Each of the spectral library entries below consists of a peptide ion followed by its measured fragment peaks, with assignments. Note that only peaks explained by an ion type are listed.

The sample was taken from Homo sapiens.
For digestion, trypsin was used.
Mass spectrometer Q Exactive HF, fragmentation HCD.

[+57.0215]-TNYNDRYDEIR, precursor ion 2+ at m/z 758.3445
BEGIN PEAKS
[131.082,15] (a1)
[158.092,10] (y1-NH3)
[175.119,60] (y1)
[271.176,8] (y2-NH3)
[273.120,21] (b2)
[288.204,100] (y2)
[417.246,49] (y3)
[426.221,34] (y6++)
[679.312,8] (y10++)
[695.337,11] (y5)
[749.333,19] (p-H2O++)
[749.834,39] (p-NH3++)
[851.432,15] (y6)
[949.440,10] (y7-NH3)
[1063.472,11] (y8-NH3)
[1099.444,58] (b8)
[1200.497,12] (a9)
[1211.469,9] (b9-NH3)
[1226.551,18] (y9-NH3)
[1228.490,78] (b9)
[1340.592,8] (y10-NH3)
[1341.573,18] (b10)
END PEAKS
Conf.: 85%